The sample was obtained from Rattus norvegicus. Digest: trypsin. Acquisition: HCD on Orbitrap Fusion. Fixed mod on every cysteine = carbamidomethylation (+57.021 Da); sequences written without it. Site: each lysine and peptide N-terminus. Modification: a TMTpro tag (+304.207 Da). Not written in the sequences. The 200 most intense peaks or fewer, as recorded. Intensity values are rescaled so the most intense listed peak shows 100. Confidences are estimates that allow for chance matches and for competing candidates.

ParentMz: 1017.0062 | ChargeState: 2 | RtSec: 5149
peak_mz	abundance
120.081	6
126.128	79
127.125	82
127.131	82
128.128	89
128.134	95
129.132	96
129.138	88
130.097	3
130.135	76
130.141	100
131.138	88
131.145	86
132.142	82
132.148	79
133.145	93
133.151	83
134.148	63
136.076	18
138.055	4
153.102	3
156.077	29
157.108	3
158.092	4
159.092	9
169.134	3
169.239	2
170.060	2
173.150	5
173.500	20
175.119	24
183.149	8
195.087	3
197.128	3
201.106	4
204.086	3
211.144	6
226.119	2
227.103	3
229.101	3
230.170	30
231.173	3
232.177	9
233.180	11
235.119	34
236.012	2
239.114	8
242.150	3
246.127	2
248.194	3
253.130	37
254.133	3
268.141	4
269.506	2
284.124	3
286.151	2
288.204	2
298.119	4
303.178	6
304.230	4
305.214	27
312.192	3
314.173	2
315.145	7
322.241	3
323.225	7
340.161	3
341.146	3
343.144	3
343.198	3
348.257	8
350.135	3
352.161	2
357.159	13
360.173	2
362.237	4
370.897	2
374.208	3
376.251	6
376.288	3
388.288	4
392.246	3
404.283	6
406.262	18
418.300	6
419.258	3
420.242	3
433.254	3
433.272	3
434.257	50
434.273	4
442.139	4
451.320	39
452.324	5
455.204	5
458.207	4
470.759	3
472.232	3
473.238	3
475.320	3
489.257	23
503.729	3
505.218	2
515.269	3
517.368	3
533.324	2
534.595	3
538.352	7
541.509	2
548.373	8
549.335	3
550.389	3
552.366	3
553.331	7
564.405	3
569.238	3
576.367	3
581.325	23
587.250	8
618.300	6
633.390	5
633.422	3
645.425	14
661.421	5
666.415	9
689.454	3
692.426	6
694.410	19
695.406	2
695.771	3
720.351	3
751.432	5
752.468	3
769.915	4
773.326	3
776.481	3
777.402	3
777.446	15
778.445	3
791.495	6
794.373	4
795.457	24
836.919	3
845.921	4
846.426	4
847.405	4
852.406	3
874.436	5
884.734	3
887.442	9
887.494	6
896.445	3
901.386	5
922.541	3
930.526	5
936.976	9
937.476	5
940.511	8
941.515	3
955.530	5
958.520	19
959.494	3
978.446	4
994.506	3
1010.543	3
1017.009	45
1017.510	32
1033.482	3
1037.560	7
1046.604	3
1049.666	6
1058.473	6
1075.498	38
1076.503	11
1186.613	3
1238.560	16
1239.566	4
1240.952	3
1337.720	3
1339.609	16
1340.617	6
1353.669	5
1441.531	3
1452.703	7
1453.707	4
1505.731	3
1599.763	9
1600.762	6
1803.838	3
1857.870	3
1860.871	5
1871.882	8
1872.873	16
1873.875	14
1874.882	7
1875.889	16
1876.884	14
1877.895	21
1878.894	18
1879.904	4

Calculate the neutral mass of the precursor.
First m/z − 1.00728, then × 2: 2031.998 Da.

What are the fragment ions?
120.081 → F immonium
126.128 → reporter ion
127.125 → reporter ion
127.131 → reporter ion
128.128 → reporter ion
128.134 → reporter ion
129.132 → reporter ion
129.138 → reporter ion
130.135 → reporter ion
130.141 → reporter ion
131.138 → reporter ion
131.145 → reporter ion
132.142 → reporter ion
132.148 → reporter ion
133.145 → reporter ion
133.151 → reporter ion
134.148 → reporter ion
136.076 → Y immonium
157.108 → y1-H2O
158.092 → y1-NH3
159.092 → W immonium
175.119 → y1
286.151 → y2-NH3
303.178 → y2
305.214 → tag ion
357.159 → internal-PMQ
406.262 → a1
434.257 → b1
458.207 → internal-PMQT
472.232 → y3-NH3
489.257 → y3
553.331 → a2
581.325 → b2
587.250 → internal-PMQTE
618.300 → y4
666.415 → a3
694.410 → b3
773.326 → internal-PMQTEW
777.446 → b4-H2O
778.445 → b4-H2O isotope
795.457 → b4
847.405 → y6
930.526 → a5
940.511 → b5-H2O
941.515 → b5-H2O isotope
958.520 → b5
978.446 → y7
1017.009 → precursor(2+)
1017.510 → precursor(2+) isotope
1037.560 → b6-H2O
1058.473 → y8-NH3
1075.498 → y8
1076.503 → y8 isotope
1186.613 → b7
1238.560 → y9
1239.566 → y9 isotope
1339.609 → y10
1340.617 → y10 isotope
1452.703 → y11
1453.707 → y11 isotope
1599.763 → y12
1600.762 → y12 isotope

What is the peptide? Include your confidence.
1. EFLTYPMQTEWQR	99%

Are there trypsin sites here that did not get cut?
Zero missed sites.

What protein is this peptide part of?
Dedicator of cytokinesis protein 4 (Dock4, A0A8I5ZNR8), residues 1248 to 1260.

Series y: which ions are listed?
y1, y2, y3, y4, y6, y7, y8, y9, y10, y11 and y12.